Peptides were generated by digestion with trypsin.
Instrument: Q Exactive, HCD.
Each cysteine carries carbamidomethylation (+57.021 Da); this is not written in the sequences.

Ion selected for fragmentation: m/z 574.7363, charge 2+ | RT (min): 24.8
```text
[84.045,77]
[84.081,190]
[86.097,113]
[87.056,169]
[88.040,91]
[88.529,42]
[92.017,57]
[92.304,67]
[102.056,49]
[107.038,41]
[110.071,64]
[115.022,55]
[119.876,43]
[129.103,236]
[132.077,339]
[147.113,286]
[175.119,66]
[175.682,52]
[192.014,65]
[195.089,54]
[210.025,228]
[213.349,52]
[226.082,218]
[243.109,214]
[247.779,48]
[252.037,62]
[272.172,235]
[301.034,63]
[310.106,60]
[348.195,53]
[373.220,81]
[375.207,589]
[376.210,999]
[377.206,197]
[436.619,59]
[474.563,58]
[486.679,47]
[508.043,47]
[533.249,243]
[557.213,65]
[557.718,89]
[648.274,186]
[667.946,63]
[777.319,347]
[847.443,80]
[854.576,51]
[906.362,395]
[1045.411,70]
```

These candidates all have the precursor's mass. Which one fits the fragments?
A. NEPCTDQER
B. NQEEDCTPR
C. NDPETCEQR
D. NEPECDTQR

Chosen: B (NQEEDCTPR). Matched b and y fragment ions: 1 for A, 8 for B, 2 for C and 1 for D.

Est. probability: 0.99
Matched peaks: imm(E-H2O) 84.045; a1 87.056; imm(D) 88.040; imm(E) 102.056; y1 175.119; b2-NH3 226.082; b2 243.109; y2 272.172; y3 373.220; y4 533.249; y5 648.274; y6 777.319; y7 906.362